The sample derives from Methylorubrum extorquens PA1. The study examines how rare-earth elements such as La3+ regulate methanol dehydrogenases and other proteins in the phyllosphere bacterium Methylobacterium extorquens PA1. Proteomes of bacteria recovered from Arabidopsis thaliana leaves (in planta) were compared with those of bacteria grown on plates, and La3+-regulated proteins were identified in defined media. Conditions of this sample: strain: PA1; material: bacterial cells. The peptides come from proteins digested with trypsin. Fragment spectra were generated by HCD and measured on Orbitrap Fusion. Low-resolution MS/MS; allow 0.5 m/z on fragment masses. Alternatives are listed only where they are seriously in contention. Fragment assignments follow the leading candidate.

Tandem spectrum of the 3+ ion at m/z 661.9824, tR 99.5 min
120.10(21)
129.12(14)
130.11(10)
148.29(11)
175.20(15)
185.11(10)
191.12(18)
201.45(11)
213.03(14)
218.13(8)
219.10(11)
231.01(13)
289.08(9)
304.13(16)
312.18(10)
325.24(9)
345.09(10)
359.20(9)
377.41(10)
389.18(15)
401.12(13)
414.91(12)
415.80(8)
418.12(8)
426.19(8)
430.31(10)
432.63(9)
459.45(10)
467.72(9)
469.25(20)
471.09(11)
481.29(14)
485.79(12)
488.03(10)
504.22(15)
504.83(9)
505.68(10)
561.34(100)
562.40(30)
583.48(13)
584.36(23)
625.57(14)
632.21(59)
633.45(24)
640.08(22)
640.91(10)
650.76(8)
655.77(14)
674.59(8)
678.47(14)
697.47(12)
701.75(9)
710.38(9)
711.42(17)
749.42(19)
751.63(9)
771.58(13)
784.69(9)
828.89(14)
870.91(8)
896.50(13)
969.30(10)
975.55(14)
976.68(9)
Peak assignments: 561.34 is y5, 632.21 is y6, 562.40 is y5 13C, 120.10 is F immonium, 191.12 is a2, 304.13 is y2, 175.20 is y1, 504.22 is y4, 481.29 is b4, 975.55 is y9, 896.50 is b9, 219.10 is b2, 976.68 is y9 13C, 784.69 is b16++, 710.38 is b7
Best match: AFFDSAAEGLDDLAGSIER
Chance of being right: 99%
Modified residues: none; Molecular formula: C86H130N22O32; Precursor error: +1.6 ppm; Share of listed intensity explained: 38%; Measured neutral mass: 1982.925 Da; Residues the ladder does not order: A1-F2, F3-D4, S5-A7, E8-G9, D11-L13